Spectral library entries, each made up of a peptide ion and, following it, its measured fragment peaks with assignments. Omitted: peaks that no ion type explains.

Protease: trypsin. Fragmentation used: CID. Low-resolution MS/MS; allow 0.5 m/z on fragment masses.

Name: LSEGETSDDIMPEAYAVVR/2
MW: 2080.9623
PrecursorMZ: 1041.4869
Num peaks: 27
444.30 5 y(4)+
607.31 7 y(5)+
678.46 10 y(6)+
679.43 4 y(6)+ M+1
819.37 4 b(8)+
904.51 100 y(8)+
905.52 32 y(8)+ M+1
916.46 7 b(9)-H2O+
934.57 6 b(9)+
1017.55 9 y(9)-H2O+
1018.71 7 y(9)-H2O+ M+1
1019.49 8 a(10)+
1029.58 6 b(10)-H2O+
1035.55 8 y(9)+
1148.69 10 y(10)+
1160.44 17 b(11)-H2O+
1161.46 14 b(11)-H2O+ M+1
1178.48 20 b(11)+
1179.54 8 b(11)+ M+1
1263.71 11 y(11)+
1264.81 8 y(11)+ M+1
1378.76 9 y(12)+
1379.71 4 y(12)+ M+1
1465.76 9 y(13)+
1466.76 9 y(13)+ M+1
1566.87 6 y(14)+
1567.91 6 y(14)+ M+1
Probability: 99%

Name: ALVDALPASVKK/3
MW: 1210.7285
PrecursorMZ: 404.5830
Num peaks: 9
157.15 8 a(2)+
185.11 7 b(2)+
306.22 6 y(6)-H2O++
343.40 2 y(10)+++
372.02 2 y(7)++
376.23 3 b(8)++
464.81 11 y(9)++
514.34 100 y(10)++
928.57 2 y(9)+
Probability: 99%

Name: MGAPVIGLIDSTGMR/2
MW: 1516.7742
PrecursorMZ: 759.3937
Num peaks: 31
363.27 4 y(3)+
428.26 3 a(5)+
438.30 3 b(5)-H2O+
456.20 8 b(5)+
464.33 3 y(4)+
541.34 6 a(6)+
551.35 10 y(5)+ or b(6)-H2O+
569.36 22 b(6)+
570.47 2 b(6)+ M+1
626.34 5 b(7)+
630.03 100 y(12)++
665.57 14 y(13)++
666.34 21 y(6)+
667.33 4 y(6)+ M+1
739.39 12 b(8)+
740.50 3 b(8)+ M+1
779.45 24 y(7)+
780.52 7 y(7)+ M+1
852.59 9 b(9)+
853.70 2 b(9)+ M+1
892.55 14 y(8)+
893.56 3 y(8)+ M+1
949.57 75 y(9)+
950.55 23 y(9)+ M+1
967.48 6 b(10)+
968.58 3 b(10)+ M+1
1062.64 26 y(10)+
1063.64 10 y(10)+ M+1
1161.70 3 y(11)+
1258.74 9 y(12)+
1259.82 5 y(12)+ M+1
Probability: 99%